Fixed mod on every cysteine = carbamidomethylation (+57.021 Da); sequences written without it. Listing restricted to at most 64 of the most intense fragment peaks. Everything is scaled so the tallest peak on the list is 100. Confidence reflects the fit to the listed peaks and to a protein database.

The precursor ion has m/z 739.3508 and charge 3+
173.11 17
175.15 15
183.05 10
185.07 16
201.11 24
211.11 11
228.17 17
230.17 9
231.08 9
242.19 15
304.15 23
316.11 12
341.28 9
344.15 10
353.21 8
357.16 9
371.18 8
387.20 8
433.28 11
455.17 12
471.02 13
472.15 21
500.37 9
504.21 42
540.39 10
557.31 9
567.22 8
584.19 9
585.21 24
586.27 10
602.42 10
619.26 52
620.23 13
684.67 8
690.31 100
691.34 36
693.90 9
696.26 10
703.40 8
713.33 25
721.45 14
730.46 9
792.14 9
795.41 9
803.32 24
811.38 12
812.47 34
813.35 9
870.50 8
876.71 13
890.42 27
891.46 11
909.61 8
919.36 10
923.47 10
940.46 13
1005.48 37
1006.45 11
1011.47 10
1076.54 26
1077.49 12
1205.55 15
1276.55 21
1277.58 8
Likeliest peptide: N(+0.98)DLQLQVQAEADSLADAEER
Certainty: leaning, 80%
Alternative assignments: NDLQ(+0.98)LQVQAEADSLADAEER (doubtful, 10%)
These differ only in where the modification sits.
Protein: Myosin-1 (MYH1, P12882) | Protein positions: 889-908 | Taxon: Homo sapiens | Observed mass: 2215.031 Da
Peaks accounted for (best match):
175.15,y1
304.15,y2
433.28,y3
504.21,y4
619.26,y5
690.31,y6
803.32,y7
890.42,y8
1005.48,y9
1076.54,y10
1205.55,y11
1276.55,y12
231.08,b2
344.15,b3
472.15,b4
585.21,b5
713.33,b6
812.47,b7
940.46,b8
1011.47,b9
455.17,b4-17
795.41,b7-17
923.47,b8-17
316.11,a3
557.31,a5
586.27,b5 isotope
620.23,y5 isotope
691.34,y6 isotope
813.35,b7 isotope
891.46,y8 isotope
1006.45,y9 isotope
1077.49,y10 isotope
1277.58,y12 isotope

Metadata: This sample is of Homo sapiens origin. enzyme=trypsin. Fragmentation by HCD; spectra measured on Orbitrap Fusion Lumos. Fragment m/z values are accurate only to about 0.5.